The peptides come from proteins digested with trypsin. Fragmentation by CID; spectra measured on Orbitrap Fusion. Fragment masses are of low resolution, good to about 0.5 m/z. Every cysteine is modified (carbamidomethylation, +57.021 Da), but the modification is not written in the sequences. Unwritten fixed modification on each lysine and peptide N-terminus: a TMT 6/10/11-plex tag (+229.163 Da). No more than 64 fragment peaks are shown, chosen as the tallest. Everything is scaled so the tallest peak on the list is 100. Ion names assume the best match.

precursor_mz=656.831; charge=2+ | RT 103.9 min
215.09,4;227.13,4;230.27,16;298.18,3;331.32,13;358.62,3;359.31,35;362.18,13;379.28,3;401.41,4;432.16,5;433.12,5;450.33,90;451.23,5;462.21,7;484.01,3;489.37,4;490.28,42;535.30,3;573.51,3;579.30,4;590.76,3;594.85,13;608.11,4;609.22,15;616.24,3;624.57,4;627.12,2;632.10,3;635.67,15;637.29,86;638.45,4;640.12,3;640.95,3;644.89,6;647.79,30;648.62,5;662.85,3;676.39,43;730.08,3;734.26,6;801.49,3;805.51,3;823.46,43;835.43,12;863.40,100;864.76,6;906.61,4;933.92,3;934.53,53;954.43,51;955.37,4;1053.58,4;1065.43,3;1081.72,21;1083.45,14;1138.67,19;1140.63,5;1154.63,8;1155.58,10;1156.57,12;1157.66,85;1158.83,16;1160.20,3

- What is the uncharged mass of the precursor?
  The value is 1311.647 Da, the product of (m/z − 1.00728) and 2.

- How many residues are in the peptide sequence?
  Residue count: 9.

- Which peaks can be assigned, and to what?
  379.28 (y3); 450.33 (y4); 579.30 (y5); 676.39 (y6); 823.46 (y7); 954.43 (y8); 359.31 (b1); 490.28 (b2); 637.29 (b3); 734.26 (b4); 863.40 (b5); 934.53 (b6); 1081.72 (b7); 1138.67 (b8); 215.09 (y2-17); 362.18 (y3-17); 805.51 (y7-18); 331.32 (a1); 462.21 (a2); 609.22 (a3); 835.43 (a5); 1053.58 (a7); 647.79 (parent-18^2); 451.23 (y4 iso1); 638.45 (b3 iso1); 955.37 (y8 iso1)

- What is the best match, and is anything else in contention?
  - EMFPEAFGR (secure)

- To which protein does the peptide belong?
  Serine/threonine-protein phosphatase PP1 isozyme 9 (PAPYR_125, A0ABQ8UUX6), residues 428 to 436.

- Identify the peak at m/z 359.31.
  At m/z 359.31: b1, corresponding to the first residue (E), charge 1+.

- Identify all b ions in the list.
  b1, b2, b3, b4, b5, b6, b7 and b8.

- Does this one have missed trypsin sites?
  No.